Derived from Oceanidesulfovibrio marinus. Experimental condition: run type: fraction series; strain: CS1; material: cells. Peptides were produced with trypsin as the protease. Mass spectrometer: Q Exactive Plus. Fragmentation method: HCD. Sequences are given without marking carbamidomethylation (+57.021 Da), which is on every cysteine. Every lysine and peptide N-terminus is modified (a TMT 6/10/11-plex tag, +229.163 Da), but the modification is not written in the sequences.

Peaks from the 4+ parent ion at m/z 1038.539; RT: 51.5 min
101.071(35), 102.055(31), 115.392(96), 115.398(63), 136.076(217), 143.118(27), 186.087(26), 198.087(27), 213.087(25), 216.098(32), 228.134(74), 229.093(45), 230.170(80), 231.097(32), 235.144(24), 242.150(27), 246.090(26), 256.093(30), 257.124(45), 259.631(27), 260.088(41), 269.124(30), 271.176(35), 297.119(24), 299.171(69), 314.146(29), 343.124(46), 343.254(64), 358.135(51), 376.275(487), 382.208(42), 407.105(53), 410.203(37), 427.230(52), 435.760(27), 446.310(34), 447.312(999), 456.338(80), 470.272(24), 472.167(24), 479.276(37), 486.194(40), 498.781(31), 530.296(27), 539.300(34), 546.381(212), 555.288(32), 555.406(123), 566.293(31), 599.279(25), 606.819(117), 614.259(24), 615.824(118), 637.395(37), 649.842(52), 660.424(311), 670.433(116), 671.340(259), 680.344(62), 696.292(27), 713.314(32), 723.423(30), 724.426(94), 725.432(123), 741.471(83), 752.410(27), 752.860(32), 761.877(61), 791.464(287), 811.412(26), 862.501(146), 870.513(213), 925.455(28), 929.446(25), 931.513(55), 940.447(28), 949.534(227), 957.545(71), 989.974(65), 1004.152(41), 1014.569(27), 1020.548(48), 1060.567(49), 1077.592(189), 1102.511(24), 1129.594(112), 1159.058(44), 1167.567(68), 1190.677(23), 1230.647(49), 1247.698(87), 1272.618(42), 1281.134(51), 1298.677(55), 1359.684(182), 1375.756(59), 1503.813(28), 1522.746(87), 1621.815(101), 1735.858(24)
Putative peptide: LLVDAESGDTEYVNNEQNLNLAQGAGIQSAM(ox)NVAK
Match probability: 0.90
Other possibilities: none found
Theoretical neutral mass: 4150.0894 Da | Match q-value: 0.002 | Protein match: Dinitrogenase iron-molybdenum cofactor biosynthesis protein (DQK91_17270, A0A6P1ZC03) | Residues: 27-61 | Neutral mass: 4150.127 Da | Termini: one end was not made by the enzyme | Residues whose order the peaks leave open: N15-M31
Matched peaks: y1 at 376.275 | y2 at 447.312 | y3 at 546.381 | y4 at 660.424 | b1 at 343.254 | b2 at 456.338 | b3 at 555.406 | b4 at 670.433 | b5 at 741.471 | b6 at 870.513 | b7 at 957.545 | b8 at 1014.569 | b9 at 1129.594 | b10 at 1230.647 | b11 at 1359.684 | b12 at 1522.746 | b13 at 1621.815 | b14 at 1735.858 | internal-QG at 186.087 | internal-QS-18 at 198.087 | internal-TE-18 at 213.087 | internal-QS at 216.098 | internal-NL at 228.134 | internal-NN at 229.093 | internal-TE at 231.097 | internal-IQ at 242.150 | internal-AQG at 257.124 | internal-SGD at 260.088 | internal-NLA at 299.171 | internal-QGAG at 314.146 | internal-NNE at 358.135 | internal-NLAQ at 427.230 | internal-NNEQ at 486.194 | immonium Q at 101.071 | immonium E at 102.055 | immonium Y at 136.076 | tag ion at 230.170